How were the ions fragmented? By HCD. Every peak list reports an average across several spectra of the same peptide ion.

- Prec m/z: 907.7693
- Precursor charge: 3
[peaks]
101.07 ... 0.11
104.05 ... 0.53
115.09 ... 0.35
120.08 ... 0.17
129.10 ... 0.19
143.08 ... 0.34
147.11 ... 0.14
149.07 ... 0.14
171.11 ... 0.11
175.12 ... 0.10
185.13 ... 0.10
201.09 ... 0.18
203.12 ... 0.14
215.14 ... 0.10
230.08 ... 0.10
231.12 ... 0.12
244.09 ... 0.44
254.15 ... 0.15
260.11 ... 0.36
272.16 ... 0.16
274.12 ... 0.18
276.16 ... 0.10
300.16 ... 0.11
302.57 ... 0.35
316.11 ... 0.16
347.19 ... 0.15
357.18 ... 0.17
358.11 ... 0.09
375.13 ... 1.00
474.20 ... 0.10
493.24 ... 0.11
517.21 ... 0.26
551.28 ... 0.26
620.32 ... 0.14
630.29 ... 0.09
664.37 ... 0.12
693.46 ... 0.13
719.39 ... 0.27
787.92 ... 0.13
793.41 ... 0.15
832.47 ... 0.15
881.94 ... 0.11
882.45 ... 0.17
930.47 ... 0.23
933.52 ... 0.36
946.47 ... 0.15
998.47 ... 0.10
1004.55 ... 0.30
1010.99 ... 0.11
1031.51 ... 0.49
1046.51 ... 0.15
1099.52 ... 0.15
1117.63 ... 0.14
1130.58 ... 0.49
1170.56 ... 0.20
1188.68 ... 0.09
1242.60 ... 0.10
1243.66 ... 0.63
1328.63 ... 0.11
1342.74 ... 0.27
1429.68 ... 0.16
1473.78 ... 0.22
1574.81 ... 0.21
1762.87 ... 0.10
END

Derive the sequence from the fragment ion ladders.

Given a precursor m/z of 907.7693 and a charge of 3+, the neutral mass equals 2720.286 Da.

y ions read from the C-terminal end; the starting point is water plus a proton (19.018):
y1 147.11: +128.09 = K
y2 276.16: +129.05 = E
y3 347.19: +71.03 = A
y5 551.28: +204.09 = tentatively F + G, order unknown
y6 664.37: +113.09 = L/I
y7 793.41: +129.04 = E
y8 930.47: +137.06 = H
y9 1031.51: +101.04 = T
y10 1130.58: +99.07 = V
y11 1243.66: +113.08 = L/I
y12 1342.74: +99.08 = V
y13 1473.78: +131.04 = M
y14 1574.81: +101.03 = T
y16 1762.87: +188.06 = tentatively G + M, or S + T, order unknown
Remaining mass between the last y ion and MH+: 958.42 = a stretch that the mass alone does not identify

b series (read from the N-terminus; start 1.007, a proton):
b 143.08: +142.07 = a gap consistent with A + A
b 274.12: +131.04 = M
b 517.21: +243.09 = tentatively D + Q, or E + N, or G + W, order unknown
b 630.29: +113.08 = L/I

Joining the ladders at b 630.29 and y 1762.87: 329.14 = a stretch that the mass alone does not identify

What the steps support is {142.07}M{243.09}L{329.14}{188.06}TMVLVTHEL{204.09}AEK; they leave the rest open. L is written for L/I.

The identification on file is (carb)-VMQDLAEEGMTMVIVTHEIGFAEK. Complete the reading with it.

(carb)-V accounts for the 142.07 gap (calc. 142.074).
QD accounts for the 243.09 gap (calc. 243.086).
AEE accounts for the 329.14 gap (calc. 329.122).
GM accounts for the 188.06 gap (calc. 188.062).
GF accounts for the 204.09 gap (calc. 204.090).
Whole peptide: calculated 2720.286 Da, measured 2720.286.

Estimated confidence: secure, 99%
Explained peaks: imm. Q 101.07, imm. M 104.05, a(1) 115.09, imm. F 120.08, y(1)-H2O 129.10, b(1) 143.08, y(1) 147.11, IG internal 171.11, LA internal 185.13, AE internal 201.09, MV-CO internal 203.12, MV internal 231.12, QD internal 244.09, MQ internal 260.11, b(2) 274.12, y(2) 276.16, DLA internal 300.16, EEG internal 316.11, y(3) 347.19, QDL internal 357.18, MQD internal 375.13, b(4) 517.21, y(5) 551.28, b(5) 630.29, y(6) 664.37, y(14)^2+ 787.92, y(7) 793.41, y(16)^2+ 881.94, y(16)^2+ M+1 882.45, y(8) 930.47, y(17)^2+ 946.47, y(18)^2+ 1010.99, y(9) 1031.51, y(19)^2+ 1046.51, y(10) 1130.58, y(11) 1243.66, y(12) 1342.74, y(13) 1473.78, y(14) 1574.81, y(16) 1762.87